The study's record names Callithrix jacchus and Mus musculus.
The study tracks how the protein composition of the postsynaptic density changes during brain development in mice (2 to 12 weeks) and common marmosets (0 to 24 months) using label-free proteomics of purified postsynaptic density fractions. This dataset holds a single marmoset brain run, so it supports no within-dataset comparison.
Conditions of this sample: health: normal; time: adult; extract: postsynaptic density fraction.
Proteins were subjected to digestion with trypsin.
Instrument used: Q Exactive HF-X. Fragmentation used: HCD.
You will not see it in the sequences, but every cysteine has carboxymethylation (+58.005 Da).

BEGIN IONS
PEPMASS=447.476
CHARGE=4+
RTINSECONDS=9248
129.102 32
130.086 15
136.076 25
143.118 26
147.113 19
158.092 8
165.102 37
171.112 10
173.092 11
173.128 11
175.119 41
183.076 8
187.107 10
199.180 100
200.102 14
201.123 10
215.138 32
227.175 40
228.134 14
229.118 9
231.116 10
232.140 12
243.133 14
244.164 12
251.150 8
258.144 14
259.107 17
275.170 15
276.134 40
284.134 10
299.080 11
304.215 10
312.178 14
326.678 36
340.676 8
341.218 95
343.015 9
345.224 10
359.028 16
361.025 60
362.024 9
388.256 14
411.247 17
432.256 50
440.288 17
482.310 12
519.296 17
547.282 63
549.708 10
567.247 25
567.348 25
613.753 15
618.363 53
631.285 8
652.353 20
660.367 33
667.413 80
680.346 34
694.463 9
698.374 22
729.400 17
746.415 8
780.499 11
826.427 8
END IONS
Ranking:
  LEAVLHCHQMGVVHR	high, 90%
Elemental formula: C76H123N25O21S2
Intensity explained: 11%
Bond coverage: 7 of 14
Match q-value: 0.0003
Peptide ends: one end was not made by the enzyme
Stretches of unproven order: L1-E2, A3-L5, H6-H8, M10-V12
Ion assignments: 175.119: y1, 312.178: y2, 411.247: y3, 698.374: y6, 826.427: y7, 631.285: y10^2+, 243.133: b2, 158.092: y1-NH3, 215.138: a2